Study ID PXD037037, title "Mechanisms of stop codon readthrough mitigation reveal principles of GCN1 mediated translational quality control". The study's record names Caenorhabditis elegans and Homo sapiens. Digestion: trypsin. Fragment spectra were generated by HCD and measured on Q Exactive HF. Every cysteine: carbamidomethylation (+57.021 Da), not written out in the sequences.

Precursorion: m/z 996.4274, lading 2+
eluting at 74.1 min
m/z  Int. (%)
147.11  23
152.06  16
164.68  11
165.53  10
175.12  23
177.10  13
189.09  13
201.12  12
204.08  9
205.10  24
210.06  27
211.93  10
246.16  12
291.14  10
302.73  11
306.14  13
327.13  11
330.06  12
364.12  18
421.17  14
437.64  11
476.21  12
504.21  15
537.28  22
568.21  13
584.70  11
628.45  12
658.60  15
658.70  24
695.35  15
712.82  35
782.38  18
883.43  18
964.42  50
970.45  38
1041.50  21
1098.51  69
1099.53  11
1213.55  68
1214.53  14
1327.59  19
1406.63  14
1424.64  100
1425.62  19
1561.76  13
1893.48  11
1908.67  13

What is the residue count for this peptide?
Length: 20 residues.

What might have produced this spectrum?
- GFTDM(ox)PNN(deam)GASTSSAGSFAR (prob. 0.99)

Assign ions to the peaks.
y15+ (1424.64), y12+ (1098.51), y13+ (1213.55), p-CH4SO++ (964.42), y10+ (970.45), y15++ (712.82), b2+ (205.10), y1+ (175.12), y5+ (537.28), y11+ (1041.50), y14+ (1327.59), y8+ (782.38), y9+ (883.43), internal TDM(ox) (364.12), y7+ (695.35), b5-CH4SO+ (504.21), y15-H2O+ (1406.63), b4+ (421.17), b3+ (306.14), internal ST (189.09), b5+ (568.21), a2+ (177.10), y2+ (246.16), internal PNN(deam) (327.13)